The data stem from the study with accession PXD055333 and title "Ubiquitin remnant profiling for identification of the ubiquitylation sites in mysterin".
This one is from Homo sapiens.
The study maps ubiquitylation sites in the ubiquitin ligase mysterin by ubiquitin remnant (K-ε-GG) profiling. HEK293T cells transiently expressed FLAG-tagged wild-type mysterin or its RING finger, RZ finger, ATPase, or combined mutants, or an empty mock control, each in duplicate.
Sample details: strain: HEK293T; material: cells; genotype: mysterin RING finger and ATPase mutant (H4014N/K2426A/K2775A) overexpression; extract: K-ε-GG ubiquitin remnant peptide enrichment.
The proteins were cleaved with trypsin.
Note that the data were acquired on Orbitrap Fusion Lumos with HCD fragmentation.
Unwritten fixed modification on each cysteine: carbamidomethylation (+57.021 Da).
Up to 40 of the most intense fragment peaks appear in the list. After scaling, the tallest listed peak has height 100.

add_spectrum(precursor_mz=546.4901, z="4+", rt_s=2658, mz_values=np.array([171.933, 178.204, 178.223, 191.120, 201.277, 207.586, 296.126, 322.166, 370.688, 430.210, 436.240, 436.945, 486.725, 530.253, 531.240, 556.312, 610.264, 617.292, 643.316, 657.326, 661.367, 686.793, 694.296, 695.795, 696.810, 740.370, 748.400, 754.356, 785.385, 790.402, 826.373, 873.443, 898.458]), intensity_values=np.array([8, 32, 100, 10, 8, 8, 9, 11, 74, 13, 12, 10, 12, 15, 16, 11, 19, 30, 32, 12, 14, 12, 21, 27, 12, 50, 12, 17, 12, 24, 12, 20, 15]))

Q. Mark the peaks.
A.
- 530.253: y4
- 617.292: y5
- 754.356: y6
- 486.725: y8^2
- 610.264: y10^2
- 695.795: y12^2
- 531.240: b3
- 694.296: b4
- 686.793: y12-H2O^2

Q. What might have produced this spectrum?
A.
#1 K(+114.04)CQYVGNCSFAHSPEER | 0.99

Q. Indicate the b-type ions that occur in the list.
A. b3 and b4.

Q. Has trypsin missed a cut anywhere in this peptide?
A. No missed cleavages.

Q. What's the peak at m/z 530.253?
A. Ion: y4. m/z: 530.253. Corresponds to the last 4 residues (PEER), charge 1+.

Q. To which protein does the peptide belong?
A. Zinc finger CCCH domain-containing protein 7A (ZC3H7A, Q8IWR0), residues 783 to 799 (not unique: other genes encoding it, 1).